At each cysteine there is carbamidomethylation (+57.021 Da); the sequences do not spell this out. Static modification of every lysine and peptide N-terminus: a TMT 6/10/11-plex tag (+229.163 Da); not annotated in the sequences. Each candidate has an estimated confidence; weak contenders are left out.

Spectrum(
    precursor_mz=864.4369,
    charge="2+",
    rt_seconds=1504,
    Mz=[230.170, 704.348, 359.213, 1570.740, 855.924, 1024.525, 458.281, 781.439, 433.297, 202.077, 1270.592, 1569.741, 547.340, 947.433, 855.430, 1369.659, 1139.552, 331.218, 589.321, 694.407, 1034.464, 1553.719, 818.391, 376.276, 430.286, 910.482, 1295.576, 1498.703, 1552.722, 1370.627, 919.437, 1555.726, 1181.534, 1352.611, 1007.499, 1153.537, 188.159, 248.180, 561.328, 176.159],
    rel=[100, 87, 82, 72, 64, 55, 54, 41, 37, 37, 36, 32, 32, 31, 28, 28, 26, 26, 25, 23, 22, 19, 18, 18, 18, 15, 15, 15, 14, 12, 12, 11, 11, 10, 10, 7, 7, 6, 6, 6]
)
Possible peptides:
#1 EVMDNESFNGK - 99%
Mods: only the fixed ones; Formula: C68[13C]8H120N16[15N]2O25S; Calculated monoisotopic mass: 1726.8602 Da; Error: -0.5 ppm; Matched intensity: 79%; Bond coverage: 10 of 10; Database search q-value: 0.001; Measured neutral mass: 1726.859 Da; Order not shown by the fragments: none
Fragment annotation: 230.17 is whole tag | 331.22 is a1 | 359.21 is b1 | 376.28 is y1 | 430.29 is a2 | 433.30 is y2 | 458.28 is b2 | 547.34 is y3 | 561.33 is a3 | 589.32 is b3 | 694.41 is y4 | 704.35 is b4 | 781.44 is y5 | 818.39 is b5 | 855.43 is parent-18^2 | 855.92 is parent-17^2 | 910.48 is y6 | 919.44 is a6 | 947.43 is b6 | 1007.50 is y7-17 | 1024.53 is y7 | 1034.46 is b7 | 1139.55 is y8 | 1153.54 is a8 | 1181.53 is b8 | 1270.59 is y9 | 1295.58 is b9 | 1369.66 is y10

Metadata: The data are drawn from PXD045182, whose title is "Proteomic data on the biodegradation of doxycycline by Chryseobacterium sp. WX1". The analysed material came from Chryseobacterium sp. P567. The sample: strain: WX1; material: cells; time: 24 h; medium: doxycycline degradation medium. The peptides come from proteins digested with trypsin. The instrument in this experiment was Orbitrap Exploris 480; ions were fragmented by HCD.